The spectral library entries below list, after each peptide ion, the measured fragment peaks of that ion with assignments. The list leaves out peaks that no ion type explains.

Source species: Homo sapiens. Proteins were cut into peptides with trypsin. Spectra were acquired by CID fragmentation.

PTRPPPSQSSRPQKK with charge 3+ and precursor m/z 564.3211
70.0643 <11> imm(P)
84.0813 <76> imm(K-NH3)
129.1024 <31> y1-H2O
130.0871 <100> y1-NH3
171.1159 <6> a2
327.2122 <6> a3
338.1860 <5> b3-NH3
355.2085 <98> b3
424.2630 <9> a4
452.2542 <25> b4
500.3115 <18> y4
715.3767 <8> b7-H2O
733.4042 <23> b7
743.4507 <18> y6
830.4810 <56> y7
861.4637 <5> b8
958.5339 <14> y8
1045.5869 <16> y9
1142.6316 <3> y10
Confidence: confident, 99%

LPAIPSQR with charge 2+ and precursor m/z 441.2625
70.0653 <16> imm(P)
175.1190 <23> y1
211.1431 <6> b2
282.1789 <31> b3
286.1494 <25> y2-NH3
367.2671 <6> a4
395.2632 <6> b4
487.2666 <100> y4
600.3447 <17> y5
671.3931 <44> y6
768.4391 <16> y7
Confidence: confident, 98%

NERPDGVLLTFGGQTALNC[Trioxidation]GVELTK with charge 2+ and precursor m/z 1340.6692
215.1402 <3> int(LT)
248.1615 <35> y2
361.2411 <61> y3
400.1940 <63> b3
472.2765 <7> y4-H2O
480.2216 <2> b4-NH3
490.2908 <100> y4
589.3658 <5> y5
612.2773 <22> b5
646.3817 <41> y6
669.2922 <2> b6
768.3723 <24> b7
779.3737 <6> y7-H2O
797.3625 <14> y7
881.4480 <22> b8
911.4202 <12> y8
994.5344 <47> b9
1006.5151 <3> y19^2
1024.5100 <17> y9
1067.5824 <2> a10
1095.5643 <42> b10
1196.5757 <9> y11
1242.6482 <23> b11
1438.6853 <8> y14
1484.7313 <3> b14
1585.7285 <4> y15
Confidence: fairly confident, 90%